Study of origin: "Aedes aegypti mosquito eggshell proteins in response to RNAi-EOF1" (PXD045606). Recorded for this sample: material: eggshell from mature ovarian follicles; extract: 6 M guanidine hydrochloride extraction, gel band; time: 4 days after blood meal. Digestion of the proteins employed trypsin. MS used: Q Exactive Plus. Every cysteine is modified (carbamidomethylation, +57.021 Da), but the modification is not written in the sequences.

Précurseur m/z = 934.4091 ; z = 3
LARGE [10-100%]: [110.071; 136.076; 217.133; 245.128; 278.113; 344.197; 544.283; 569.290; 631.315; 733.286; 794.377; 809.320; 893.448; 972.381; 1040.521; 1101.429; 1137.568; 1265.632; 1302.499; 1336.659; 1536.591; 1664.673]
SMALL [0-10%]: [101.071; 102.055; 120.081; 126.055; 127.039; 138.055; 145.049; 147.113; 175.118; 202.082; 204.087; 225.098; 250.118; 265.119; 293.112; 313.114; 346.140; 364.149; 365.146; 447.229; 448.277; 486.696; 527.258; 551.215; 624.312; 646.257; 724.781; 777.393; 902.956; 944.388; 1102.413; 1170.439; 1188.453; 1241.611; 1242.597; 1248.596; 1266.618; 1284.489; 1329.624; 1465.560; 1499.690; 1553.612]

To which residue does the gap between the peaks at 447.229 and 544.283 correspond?
The observed gap, 97.054, agrees with the residue mass of proline (P), 97.053.

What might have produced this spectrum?
HSYSGNYYESNYAQPFVYSPGSQR (prob. 99%)

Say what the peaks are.
101.071 Q immonium | 102.055 E immonium | 110.071 H immonium | 120.081 F immonium | 136.076 Y immonium | 175.118 y1 | 202.082 SN internal | 217.133 PF-CO internal | 225.098 b2 | 245.128 PF internal | 250.118 NY-CO internal | 265.119 YE-CO internal | 278.113 NY internal | 293.112 YE internal | 344.197 PFV internal | 365.146 SNY internal | 447.229 y4 | 486.696 b8^2+ | 527.258 y5-NH3 | 544.283 y5 | 551.215 b9^2+ | 569.290 y10^2+ | 624.312 y11-H2O^2+ | 631.315 y6 | 646.257 b6 | 724.781 b12-NH3^2+ | 733.286 b12^2+ | 794.377 y7 | 809.320 b7 | 893.448 y8 | 944.388 a8 | 972.381 b8 | 1040.521 y9 | 1101.429 b9 | 1137.568 y10 | 1170.439 b10-H2O | 1188.453 b10 | 1248.596 y11-NH3 | 1265.632 y11 | 1284.489 b11-H2O | 1302.499 b11 | 1336.659 y12 | 1465.560 b12 | 1536.591 b13 | 1664.673 b14

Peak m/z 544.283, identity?
m/z 544.283 is y5: the last 5 residues (PGSQR), charge 1+.

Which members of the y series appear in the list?
y1, y4, y5, y6, y7, y8, y9, y10, y11 and y12.